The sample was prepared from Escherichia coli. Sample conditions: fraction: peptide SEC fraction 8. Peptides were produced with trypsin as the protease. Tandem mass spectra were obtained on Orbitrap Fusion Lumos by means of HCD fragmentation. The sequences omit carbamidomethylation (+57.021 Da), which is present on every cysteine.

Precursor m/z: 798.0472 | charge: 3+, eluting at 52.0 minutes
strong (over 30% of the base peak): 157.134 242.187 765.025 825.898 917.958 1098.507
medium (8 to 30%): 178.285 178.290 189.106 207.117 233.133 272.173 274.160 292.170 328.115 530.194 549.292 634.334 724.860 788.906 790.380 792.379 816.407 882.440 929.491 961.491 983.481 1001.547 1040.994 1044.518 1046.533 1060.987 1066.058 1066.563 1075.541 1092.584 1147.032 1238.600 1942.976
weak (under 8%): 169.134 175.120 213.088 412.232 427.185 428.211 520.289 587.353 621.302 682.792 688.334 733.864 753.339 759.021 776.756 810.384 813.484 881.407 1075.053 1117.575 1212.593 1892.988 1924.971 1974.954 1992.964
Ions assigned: 765.03 (y21^3), 1098.51 (y20^2), 917.96 (y17^2), 825.90 (y15^2), 272.17 (y2), 882.44 (y16^2), 790.38 (y14^2), 792.38 (parent-NH3^3), 328.12 (int PDD), 1040.99 (y19^2), 1147.03 (y21^2), 816.41 (y7), 530.19 (int PDDMA), 929.49 (y8), 983.48 (y18^2), 1238.60 (y11), 1060.99 (b20^2), 1044.52 (y9), 688.33 (y12^2), 169.13 (a2), 175.12 (y1), 881.41 (b17^2), 427.19 (b4)
Sequence: VPDDMAIAGFHGHDIGQVMEPR (confidence 99%)
Modified residues: none
Elemental formula: C103H158N30O32S2
Explained intensity: 43%
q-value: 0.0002
Source protein: HTH-type transcriptional regulator GntR (gntR, P0ACP5)
Position in protein: 265-286
Precursor neutral mass: 2391.120 Da